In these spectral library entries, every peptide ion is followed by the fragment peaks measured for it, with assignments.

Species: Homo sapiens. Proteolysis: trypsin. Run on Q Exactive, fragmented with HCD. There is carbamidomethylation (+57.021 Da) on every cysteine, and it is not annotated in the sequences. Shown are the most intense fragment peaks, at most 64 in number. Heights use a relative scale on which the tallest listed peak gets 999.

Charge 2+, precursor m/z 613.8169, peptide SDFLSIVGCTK
(86.098;999) (imm. L/I)|(101.072;67)|(102.056;168)|(104.054;81)|(110.073;140)|(113.073;51)|(120.082;693) (imm. F)|(129.103;155) (y1-H2O)|
(130.067;62)|(130.088;61) (y1-NH3)|(133.044;104) (imm. C(cam))|(136.077;264)|(147.115;163) (y1)|(159.094;98)|(173.131;68)|(175.122;93)|
(183.117;47)|(187.110;463)|(189.071;52)|(201.090;90)|(201.127;181)|(203.068;108) (b2)|(212.019;49)|(215.102;143)|
(215.147;47)|(229.123;99)|(233.169;62)|(235.110;155)|(243.137;61)|(248.165;51) (y2)|(263.105;106)|(272.126;262)|
(288.210;61)|(327.169;52)|(350.139;192) (b3)|(356.077;54)|(357.071;84)|(431.745;49)|(446.242;221)|(465.223;147) (y4)|
(469.223;55)|(471.299;56)|(482.278;224)|(482.773;84)|(492.273;52)|(548.256;102)|(562.296;90)|(564.285;184) (y5)|
(583.300;107)|(598.378;60)|(661.338;152)|(677.370;103) (y6)|(696.383;70)|(713.396;51)|(764.405;395) (y7)|(774.412;80)|
(861.450;72)|(862.468;160)|(877.480;100) (y8)|(885.416;51)|(903.466;79)|(963.544;424)|(964.532;154)|(1123.562;74)
Est. probability: 0.99

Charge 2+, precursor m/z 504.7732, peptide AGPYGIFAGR
(70.030;40)|(70.066;999) (imm. P)|(70.075;40)|(72.082;95)|(84.045;53)|(84.082;103)|(86.097;921) (imm. L/I)|(88.040;40)|
(101.072;54) (a2)|(102.057;53)|(104.054;67)|(110.073;143)|(120.082;183) (imm. F)|(127.089;38) (int. GP-CO)|(129.103;140)|(130.088;47)|
(136.077;129) (imm. Y)|(145.063;43)|(147.115;146)|(149.048;35)|(155.083;65) (int. GP)|(159.093;37)|(175.121;139) (y1)|(183.116;40)|
(183.152;199)|(201.127;32)|(211.108;35)|(211.148;84)|(217.138;57)|(226.122;84) (b3)|(227.106;43)|(228.139;157)|
(233.129;208) (int. PY-CO)|(245.132;37)|(261.125;35) (int. PY)|(274.122;33)|(274.189;34)|(299.064;55)|(303.180;47) (y3)|(318.143;45)|
(333.195;35)|(361.195;39)|(399.731;98)|(403.238;50)|(417.048;34)|(420.228;54)|(440.745;146) (y8²⁺)|(448.260;285)|
(448.757;83)|(450.251;173) (y4)|(512.295;57)|(516.325;36)|(563.336;75) (y5)|(606.307;54)|(620.357;466) (y6)|(635.350;37)|
(649.332;151)|(735.358;55)|(780.388;70)|(783.424;195) (y7)|(791.429;38)|(798.455;330)|(880.457;39)|(894.422;38)
Est. probability: 0.99

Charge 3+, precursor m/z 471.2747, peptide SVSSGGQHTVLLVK
(101.072;28) (imm. Q)|(102.056;42)|(110.073;93) (imm. H)|(114.092;67)|(120.082;70)|(127.088;30)|(129.104;201) (y1-H2O)|(130.088;131) (y1-NH3)|
(136.077;104)|(143.119;26)|(147.079;23) (int. SS-CO)|(147.114;222) (y1)|(155.084;30)|(159.115;999) (a2)|(175.075;25) (int. SS)|(175.120;56)|
(183.151;23)|(185.166;62) (int. VL-CO)|(187.110;182) (b2)|(197.131;21)|(201.126;25) (int. TV)|(212.124;19)|(213.163;28) (int. VL)|(215.142;26)|
(226.120;24)|(226.159;28)|(246.185;115) (y2)|(300.204;24)|(306.148;23)|(359.273;27) (y3)|(369.232;20)|(475.208;23) (b6)|
(497.818;19) (y9²⁺)|(526.333;73)|(526.823;30)|(529.267;20)|(554.240;26)|(569.842;70) (y11²⁺)|(596.332;27)|(599.405;44)|
(602.333;53)|(604.353;41) (y12-H2O²⁺)|(613.354;193) (y12²⁺)|(628.339;20)|(642.339;20)|(649.315;22)|(650.310;25)|(655.287;28)|
(672.471;39) (y6)|(715.398;22)|(728.340;25)|(736.351;20)|(754.361;48)|(755.352;23)|(773.441;24)|(809.539;49) (y7)|
(810.512;19)|(849.422;22)|(867.444;127)|(869.431;20)|(962.492;24)|(980.531;107)|(1051.626;19) (y10)|(1079.596;26)
Est. probability: 0.99

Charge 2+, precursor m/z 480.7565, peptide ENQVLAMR
(70.066;241)|(72.082;306) (imm. V)|(74.061;63)|(84.045;226) (imm. E-H2O)|(84.082;154)|(86.061;38)|(86.085;36)|(86.097;999) (imm. L/I)|
(88.040;56)|(101.072;169) (imm. Q)|(102.056;131) (a1)|(104.054;37) (imm. M)|(110.073;118)|(113.072;40)|(120.082;273)|(129.104;183)|
(130.088;53)|(136.077;141)|(147.114;108)|(169.100;40)|(169.136;60)|(171.112;33)|(175.121;219) (y1)|(181.063;39)|
(181.098;42)|(185.167;43)|(193.102;42)|(197.132;33)|(199.073;40)|(200.145;38)|(201.126;53)|(209.056;42)|
(209.096;40)|(211.970;47)|(212.014;37)|(226.084;167) (b2-H2O)|(243.114;70) (int. NQ)|(244.096;62) (b2)|(251.106;171)|(306.163;74) (y2)|
(337.119;61)|(350.204;54)|(354.144;209) (b3-H2O)|(355.136;52)|(372.158;40) (b3)|(377.199;258) (y3)|(391.165;124)|(392.177;44)|
(408.196;58)|(442.285;38)|(444.259;33)|(490.287;533) (y4)|(569.250;124)|(586.321;83)|(589.355;242) (y5)|(682.342;94)|
(683.334;38)|(690.355;48)|(691.352;48)|(700.389;65) (y6-NH3)|(717.416;116) (y6)|(733.405;39)|(771.435;46)|(846.428;78)
Est. probability: 0.99